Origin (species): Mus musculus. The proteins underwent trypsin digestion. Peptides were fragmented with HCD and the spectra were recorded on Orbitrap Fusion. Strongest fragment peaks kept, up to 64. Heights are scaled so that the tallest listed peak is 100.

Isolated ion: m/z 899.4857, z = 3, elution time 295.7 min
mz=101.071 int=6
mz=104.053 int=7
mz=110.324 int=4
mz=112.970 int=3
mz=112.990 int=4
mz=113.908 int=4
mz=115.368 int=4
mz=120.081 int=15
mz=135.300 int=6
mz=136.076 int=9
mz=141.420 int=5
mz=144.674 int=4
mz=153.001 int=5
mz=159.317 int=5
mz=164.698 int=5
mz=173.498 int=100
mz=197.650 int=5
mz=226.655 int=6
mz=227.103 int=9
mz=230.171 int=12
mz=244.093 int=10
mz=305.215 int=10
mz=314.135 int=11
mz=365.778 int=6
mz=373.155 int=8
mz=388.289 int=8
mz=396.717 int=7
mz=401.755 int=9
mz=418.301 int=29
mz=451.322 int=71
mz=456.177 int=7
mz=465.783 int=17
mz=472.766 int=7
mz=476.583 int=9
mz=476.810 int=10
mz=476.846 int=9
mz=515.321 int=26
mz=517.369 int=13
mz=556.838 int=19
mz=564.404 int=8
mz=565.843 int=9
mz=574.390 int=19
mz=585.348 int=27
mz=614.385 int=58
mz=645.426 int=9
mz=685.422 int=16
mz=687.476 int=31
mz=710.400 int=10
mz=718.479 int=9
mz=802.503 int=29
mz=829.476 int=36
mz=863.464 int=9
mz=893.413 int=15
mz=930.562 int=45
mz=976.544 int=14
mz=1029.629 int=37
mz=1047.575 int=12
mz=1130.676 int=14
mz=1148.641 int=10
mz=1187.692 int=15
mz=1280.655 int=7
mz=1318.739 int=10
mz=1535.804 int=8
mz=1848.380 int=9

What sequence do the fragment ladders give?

For precursor m/z 899.4857 and charge 3+: neutral mass 2695.435 Da.

y ladder (C-terminus first), start = water + proton (19.018):
y1 451.322: +432.304 = K(+304.21)
y2 614.385: +163.063 = Y
y3 685.422: +71.037 = A
y5 829.476: +144.054 = possibly G + S
y6 976.544: +147.068 = F
y7 1047.575: +71.031 = A
y8 1148.641: +101.066 = T
MH+ - last y ion: 1547.80 = an open gap

Starting from a proton (1.007), the b series reads from the N-terminus:
b1 418.301: +417.294 = L/I with the terminal +304.21
b2 517.369: +99.068 = V
b3 574.390: +57.021 = G
b4 687.476: +113.086 = L/I
b5 802.503: +115.027 = D
b6 930.562: +128.059 = Q
b7 1029.629: +99.067 = V
b8 1130.676: +101.047 = T
b9 1187.692: +57.016 = G
b10 1318.739: +131.047 = M

Given the precursor mass, the b ion at 1318.739 and the y ion at 1148.641 break bonds that are 230.07 apart: possibly D + D

Partial sequence: [TMTpro]-LVGLDQVTGM[gap 230.07]TAF[gap 144.054]AYK[TMTpro]. Any L could be I.

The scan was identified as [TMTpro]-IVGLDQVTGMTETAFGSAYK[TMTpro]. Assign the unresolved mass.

230.07 = TE (calculated 230.090)
144.054 = GS (calculated 144.053)
Total: 2695.439 Da calculated, 2695.435 Da from the precursor.

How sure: very high, 99%
Fragment assignments: y1 = 451.322, y2 = 614.385, y3 = 685.422, y5 = 829.476, y6 = 976.544, y7 = 1047.575, y8 = 1148.641, b1 = 418.301, b2 = 517.369, b3 = 574.390, b4 = 687.476, b5 = 802.503, b6 = 930.562, b7 = 1029.629, b8 = 1130.676, b9 = 1187.692, b10 = 1318.739, internal DQ = 244.093, Q immonium = 101.071, M immonium = 104.053, F immonium = 120.081, Y immonium = 136.076, whole tag = 305.215